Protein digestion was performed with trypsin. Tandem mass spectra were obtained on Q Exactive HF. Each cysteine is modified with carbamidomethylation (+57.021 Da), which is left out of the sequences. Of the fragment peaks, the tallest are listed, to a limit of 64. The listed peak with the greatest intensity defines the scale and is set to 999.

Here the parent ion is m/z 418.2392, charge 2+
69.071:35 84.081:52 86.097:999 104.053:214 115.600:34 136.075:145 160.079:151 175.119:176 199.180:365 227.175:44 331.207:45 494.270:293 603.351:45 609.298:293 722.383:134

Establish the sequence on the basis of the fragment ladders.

The precursor appears at m/z 418.2392 with charge 2+; its neutral mass is 834.464 Da.

y ions read from the C-terminal end; the starting point is water plus a proton (19.018):
y1 175.119: +156.101 = R
y ion 331.207: +156.088 = perhaps R, or G + V (order unknown)
y ion 494.270: +163.063 = Y
y ion 609.298: +115.028 = D
y ion 722.383: +113.085 = L/I
Spacing between the final y ion and MH+: 113.09 = L/I

These steps get as far as LLDY<gap 156.088>R, leaving the gaps open. Mass does not tell L from I, so L stands for either.

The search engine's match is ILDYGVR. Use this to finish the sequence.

156.088 Da is GV, whose residues add up to 156.090.
Peptide mass: 834.460 Da (calculated).

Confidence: 99%
Fragment ions:
- 86.097: imm. L/I
- 136.075: imm. Y
- 175.119: y1
- 199.180: a2
- 227.175: b2
- 331.207: y3
- 494.270: y4
- 609.298: y5
- 722.383: y6